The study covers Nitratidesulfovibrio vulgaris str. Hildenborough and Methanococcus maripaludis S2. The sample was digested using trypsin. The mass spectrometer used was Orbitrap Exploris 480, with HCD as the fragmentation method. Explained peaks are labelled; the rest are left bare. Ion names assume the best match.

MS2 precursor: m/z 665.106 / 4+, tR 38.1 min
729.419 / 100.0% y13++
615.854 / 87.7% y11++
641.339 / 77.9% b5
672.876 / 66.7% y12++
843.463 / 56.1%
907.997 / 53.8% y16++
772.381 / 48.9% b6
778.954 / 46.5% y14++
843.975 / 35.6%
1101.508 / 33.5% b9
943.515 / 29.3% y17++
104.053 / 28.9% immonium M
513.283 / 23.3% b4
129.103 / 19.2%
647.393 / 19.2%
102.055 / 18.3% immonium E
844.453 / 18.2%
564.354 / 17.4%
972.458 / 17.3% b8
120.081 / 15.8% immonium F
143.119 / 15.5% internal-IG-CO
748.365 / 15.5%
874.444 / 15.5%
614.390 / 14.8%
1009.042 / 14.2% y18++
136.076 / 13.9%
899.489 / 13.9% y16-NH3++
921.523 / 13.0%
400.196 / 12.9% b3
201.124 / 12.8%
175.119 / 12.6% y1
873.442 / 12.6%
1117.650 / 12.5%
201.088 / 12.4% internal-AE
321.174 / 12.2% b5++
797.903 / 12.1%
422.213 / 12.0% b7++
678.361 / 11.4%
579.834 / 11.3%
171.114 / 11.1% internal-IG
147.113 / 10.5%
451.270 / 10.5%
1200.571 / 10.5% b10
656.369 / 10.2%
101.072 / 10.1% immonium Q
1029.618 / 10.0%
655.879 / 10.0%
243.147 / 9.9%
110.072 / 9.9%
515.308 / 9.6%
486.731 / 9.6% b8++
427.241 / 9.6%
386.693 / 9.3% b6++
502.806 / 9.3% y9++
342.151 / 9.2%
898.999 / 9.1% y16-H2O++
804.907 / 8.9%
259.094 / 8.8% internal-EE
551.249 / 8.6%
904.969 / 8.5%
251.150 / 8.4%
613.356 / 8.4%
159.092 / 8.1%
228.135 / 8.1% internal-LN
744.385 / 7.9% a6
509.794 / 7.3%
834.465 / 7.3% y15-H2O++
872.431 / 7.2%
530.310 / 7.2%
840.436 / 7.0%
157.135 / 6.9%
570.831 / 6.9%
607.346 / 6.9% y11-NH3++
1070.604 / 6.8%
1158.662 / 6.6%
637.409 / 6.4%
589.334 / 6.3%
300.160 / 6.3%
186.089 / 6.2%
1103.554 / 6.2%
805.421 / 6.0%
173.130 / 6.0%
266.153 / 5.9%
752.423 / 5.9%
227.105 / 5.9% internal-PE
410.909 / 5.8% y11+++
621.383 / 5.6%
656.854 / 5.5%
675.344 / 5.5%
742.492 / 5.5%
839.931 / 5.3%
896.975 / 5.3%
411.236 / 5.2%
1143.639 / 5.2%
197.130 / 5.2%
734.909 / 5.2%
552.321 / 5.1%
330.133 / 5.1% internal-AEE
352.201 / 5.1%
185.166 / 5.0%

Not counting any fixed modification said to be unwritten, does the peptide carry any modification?
None.

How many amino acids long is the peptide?
Its length is 23 residues.

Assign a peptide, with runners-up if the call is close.
RQDIQMAEEVLNPEALTIGFARR, 99%

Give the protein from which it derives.
glycogen phosphorylase (DVU_2349, Q729K1, Nitratidesulfovibrio vulgaris), residues 484 to 506.

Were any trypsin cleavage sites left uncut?
2, on the C-terminal side of R1 and R22.

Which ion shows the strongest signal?
Peak m/z 729.419 -> y13++: the last 13 residues (LNPEALTIGFARR), charge 2+.